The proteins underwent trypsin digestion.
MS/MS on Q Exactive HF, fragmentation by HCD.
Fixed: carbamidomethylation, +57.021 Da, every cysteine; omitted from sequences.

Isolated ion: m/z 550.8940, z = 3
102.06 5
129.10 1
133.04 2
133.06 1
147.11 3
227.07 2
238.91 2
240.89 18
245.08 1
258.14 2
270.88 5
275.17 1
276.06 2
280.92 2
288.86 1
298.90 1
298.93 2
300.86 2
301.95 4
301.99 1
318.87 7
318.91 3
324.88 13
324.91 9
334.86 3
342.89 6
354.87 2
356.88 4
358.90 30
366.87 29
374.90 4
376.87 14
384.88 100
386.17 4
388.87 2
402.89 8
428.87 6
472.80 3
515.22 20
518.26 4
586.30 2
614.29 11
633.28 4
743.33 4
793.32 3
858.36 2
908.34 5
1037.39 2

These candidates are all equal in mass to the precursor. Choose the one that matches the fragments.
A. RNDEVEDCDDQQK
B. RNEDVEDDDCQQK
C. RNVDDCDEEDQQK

A: RNDEVEDCDDQQK. The b and y ions that match come to 11 for A, 9 for B and 3 for C.

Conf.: 99%
Peaks accounted for: 102.06 = E immonium | 129.10 = y1-18 | 133.04 = C(cam) immonium | 147.11 = y1 | 258.14 = y2-17 | 275.17 = y2 | 515.22 = b4 | 518.26 = y4 | 586.30 = a5 | 614.29 = b5 | 633.28 = y5 | 743.33 = b6 | 793.32 = y6 | 858.36 = b7 | 908.34 = y7 | 1037.39 = y8